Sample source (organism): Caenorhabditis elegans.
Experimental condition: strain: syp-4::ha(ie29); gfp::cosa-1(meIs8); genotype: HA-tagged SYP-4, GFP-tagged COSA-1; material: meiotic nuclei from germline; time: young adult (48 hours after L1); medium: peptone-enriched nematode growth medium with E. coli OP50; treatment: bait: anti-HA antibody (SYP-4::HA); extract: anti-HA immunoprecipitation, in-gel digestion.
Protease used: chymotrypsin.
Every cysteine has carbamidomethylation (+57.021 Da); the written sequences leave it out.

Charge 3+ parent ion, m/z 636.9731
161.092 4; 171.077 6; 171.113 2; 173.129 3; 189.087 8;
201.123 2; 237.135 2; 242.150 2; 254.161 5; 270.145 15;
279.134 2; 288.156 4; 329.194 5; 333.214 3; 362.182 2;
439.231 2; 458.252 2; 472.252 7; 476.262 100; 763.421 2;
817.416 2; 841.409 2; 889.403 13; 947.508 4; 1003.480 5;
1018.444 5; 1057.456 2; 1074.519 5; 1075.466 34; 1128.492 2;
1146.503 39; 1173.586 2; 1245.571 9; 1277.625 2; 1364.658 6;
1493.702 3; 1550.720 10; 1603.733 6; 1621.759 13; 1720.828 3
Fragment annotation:
161.092 a2
171.077 b2-H2O
171.113 internal VA
173.129 internal TV-CO
189.087 b2
201.123 internal TV
254.161 internal PR
270.145 b3-H2O
288.156 b3
362.182 y3-NH3
458.252 y4-H2O
472.252 internal DTVR
476.262 y4
947.508 y8
1277.625 y12
1364.658 y13
1493.702 y14
1550.720 y15
1621.759 y16
1720.828 y17
Peptide call: STVAGESGSADTVRDPRGF
Posterior probability: 0.90
Not ruled out: none
PTMs: none
Chemical formula: C78H125N25O31
Theoretical neutral mass: 1907.8973 Da
Bonds covered: 8 of 18
Order not shown by the fragments: S1-T2, G8-D11, T12-D15, P16-F19